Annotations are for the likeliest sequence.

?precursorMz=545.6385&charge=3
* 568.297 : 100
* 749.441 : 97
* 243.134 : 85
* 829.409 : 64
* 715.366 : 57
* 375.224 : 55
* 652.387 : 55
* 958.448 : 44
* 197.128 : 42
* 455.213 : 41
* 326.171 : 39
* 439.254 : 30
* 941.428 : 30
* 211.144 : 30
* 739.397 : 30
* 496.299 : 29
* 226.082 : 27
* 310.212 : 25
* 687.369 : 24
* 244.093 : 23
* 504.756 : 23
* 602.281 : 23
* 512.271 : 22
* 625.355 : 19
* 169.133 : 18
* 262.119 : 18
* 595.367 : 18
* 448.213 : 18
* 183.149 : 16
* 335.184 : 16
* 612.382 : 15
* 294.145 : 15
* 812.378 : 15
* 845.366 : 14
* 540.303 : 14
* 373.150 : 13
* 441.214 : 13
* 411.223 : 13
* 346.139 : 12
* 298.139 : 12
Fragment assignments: y7 (749.441); y7^2+ (375.224); y6 (652.387); b7 (739.397); y4 (496.299); b5 (512.271); b6 (625.355); y5 (595.367); int. PAEL (411.223); int. PAE (298.139)
Proposed peptides:
1. TPAELINFPGVALRH (confidence 0.99)
Elemental formula: C75H119N21O20
Calculated monoisotopic mass: 1633.8940 Da
Matched intensity: 28%
Bonds covered: 7 of 14
Protein: Cell growth regulator with EF hand domain protein 1 (CGREF1, Q99674)
Measured neutral mass: 1633.894 Da

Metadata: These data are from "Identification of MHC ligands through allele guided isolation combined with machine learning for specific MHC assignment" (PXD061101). The sample was taken from Homo sapiens. W6/32 immunoprecipitation of MHC class I from CHAPS lysates, TFA elution, split onto C18 Sep-Pak with 5/20/35/50% ACN or sequential elution, C18 desalting; nanoLC (EASY-nLC 1200, C18-AQ, 44 min) on Orbitrap Exploris 480 / Q Exactive, DDA. Experimental condition: strain: LP-1; material: cell line MHC class I immunopeptides; extract: sequential acetonitrile elution (mix). Enzyme: none (no digestion step). The experiment used HCD for fragmentation.